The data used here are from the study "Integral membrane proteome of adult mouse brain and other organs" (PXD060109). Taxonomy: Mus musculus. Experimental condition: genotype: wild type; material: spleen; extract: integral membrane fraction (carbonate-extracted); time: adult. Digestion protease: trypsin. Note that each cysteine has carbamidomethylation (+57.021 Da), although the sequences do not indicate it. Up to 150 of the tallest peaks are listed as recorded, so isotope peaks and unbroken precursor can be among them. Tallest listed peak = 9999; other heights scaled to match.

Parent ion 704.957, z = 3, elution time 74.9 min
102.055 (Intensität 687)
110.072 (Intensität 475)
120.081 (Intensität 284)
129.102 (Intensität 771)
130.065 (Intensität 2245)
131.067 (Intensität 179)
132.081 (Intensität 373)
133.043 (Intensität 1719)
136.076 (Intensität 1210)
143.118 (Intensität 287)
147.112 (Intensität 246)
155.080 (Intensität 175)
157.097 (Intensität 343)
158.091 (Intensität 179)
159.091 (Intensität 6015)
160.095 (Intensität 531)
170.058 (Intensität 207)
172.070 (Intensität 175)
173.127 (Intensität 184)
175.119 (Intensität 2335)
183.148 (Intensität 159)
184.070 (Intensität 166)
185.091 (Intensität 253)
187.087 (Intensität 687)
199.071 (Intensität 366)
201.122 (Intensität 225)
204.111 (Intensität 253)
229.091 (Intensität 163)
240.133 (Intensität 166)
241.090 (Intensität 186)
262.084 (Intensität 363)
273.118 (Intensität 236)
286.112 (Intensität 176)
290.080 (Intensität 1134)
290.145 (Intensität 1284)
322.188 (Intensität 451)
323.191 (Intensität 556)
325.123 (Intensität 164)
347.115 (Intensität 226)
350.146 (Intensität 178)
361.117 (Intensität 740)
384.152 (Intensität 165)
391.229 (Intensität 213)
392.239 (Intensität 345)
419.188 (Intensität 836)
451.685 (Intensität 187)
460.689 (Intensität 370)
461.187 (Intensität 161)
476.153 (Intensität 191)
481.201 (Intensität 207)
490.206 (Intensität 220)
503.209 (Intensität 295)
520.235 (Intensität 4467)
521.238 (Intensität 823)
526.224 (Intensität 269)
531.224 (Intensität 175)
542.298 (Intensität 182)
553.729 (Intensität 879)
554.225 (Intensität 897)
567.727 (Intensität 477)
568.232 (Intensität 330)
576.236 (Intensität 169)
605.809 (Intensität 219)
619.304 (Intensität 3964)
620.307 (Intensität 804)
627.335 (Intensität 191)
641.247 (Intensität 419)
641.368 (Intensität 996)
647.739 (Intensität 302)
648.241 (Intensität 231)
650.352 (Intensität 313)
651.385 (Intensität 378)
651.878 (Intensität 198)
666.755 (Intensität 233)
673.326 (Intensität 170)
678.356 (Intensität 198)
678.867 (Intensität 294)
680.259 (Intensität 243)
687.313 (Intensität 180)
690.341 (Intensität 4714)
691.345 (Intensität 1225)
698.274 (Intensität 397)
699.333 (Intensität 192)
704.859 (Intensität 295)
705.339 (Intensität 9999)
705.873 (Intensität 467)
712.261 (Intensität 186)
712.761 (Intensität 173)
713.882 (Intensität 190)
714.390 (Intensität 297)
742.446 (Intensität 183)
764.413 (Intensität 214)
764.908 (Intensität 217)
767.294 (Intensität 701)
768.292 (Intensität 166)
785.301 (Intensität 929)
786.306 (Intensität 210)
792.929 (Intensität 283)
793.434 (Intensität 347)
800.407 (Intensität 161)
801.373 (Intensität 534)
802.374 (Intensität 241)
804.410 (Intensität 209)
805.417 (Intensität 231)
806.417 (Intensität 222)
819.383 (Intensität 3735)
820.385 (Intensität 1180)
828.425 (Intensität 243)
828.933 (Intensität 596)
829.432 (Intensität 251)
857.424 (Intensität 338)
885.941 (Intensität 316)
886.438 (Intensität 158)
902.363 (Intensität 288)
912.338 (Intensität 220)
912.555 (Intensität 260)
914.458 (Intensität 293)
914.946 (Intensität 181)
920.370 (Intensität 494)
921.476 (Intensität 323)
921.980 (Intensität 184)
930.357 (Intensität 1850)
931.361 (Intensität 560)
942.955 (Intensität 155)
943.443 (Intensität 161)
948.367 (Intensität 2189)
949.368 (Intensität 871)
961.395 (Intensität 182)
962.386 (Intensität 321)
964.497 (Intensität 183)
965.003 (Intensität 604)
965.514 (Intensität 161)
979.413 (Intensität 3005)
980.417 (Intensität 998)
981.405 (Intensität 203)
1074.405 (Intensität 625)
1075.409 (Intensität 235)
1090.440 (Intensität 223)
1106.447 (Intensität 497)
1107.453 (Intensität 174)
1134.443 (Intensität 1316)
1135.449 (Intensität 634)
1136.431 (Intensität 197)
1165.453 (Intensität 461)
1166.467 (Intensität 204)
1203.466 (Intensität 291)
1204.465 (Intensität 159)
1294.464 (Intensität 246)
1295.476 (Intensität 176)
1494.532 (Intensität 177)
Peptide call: ASEEHSGSYWCEAVTEDR (prob. 99%)
Modified residues: only the fixed ones
Elemental formula: C87H125N25O35S
Explained intensity: 62%
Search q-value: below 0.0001
Source protein: Fc receptor-like A (Fcrla, Q920A9)
Order not shown by the fragments: A1-H5
Identified fragments:
102.055 → Imm-E
110.072 → Imm-H
133.043 → Imm-C(cam)
136.076 → Imm-Y
158.091 → y1-NH3
159.091 → Imm-W
160.095 → Imm-W isotope
173.127 → int VT-CO
175.119 → y1
201.122 → int VT
262.084 → int CE-CO
273.118 → y2-NH3
290.080 → int CE
290.145 → y2
347.115 → int WC
361.117 → int CEA
384.152 → b8-H2O++
419.188 → y3
481.201 → y8-H2O++
490.206 → y8++
503.209 → y4-NH3
520.235 → y4
521.238 → y4 isotope
526.224 → a5
554.225 → b5
567.727 → b10++
568.232 → b10++ isotope
619.304 → y5
620.307 → y5 isotope
641.247 → b6
647.739 → b11++
648.241 → b11++ isotope
680.259 → b7-H2O
690.341 → y6
691.345 → y6 isotope
698.274 → b7
712.261 → b12++
712.761 → b12++ isotope
767.294 → b8-H2O
768.292 → b8-H2O isotope
785.301 → b8
786.306 → b8 isotope
801.373 → y7-H2O
802.374 → y7-H2O isotope
819.383 → y7
820.385 → y7 isotope
920.370 → a9
930.357 → b9-H2O
931.361 → b9-H2O isotope
948.367 → b9
949.368 → b9 isotope
961.395 → y8-H2O
962.386 → y8-NH3
979.413 → y8
980.417 → y8 isotope
1106.447 → a10
1107.453 → a10 isotope
1134.443 → b10
1135.449 → b10 isotope
1294.464 → b11
1295.476 → b11 isotope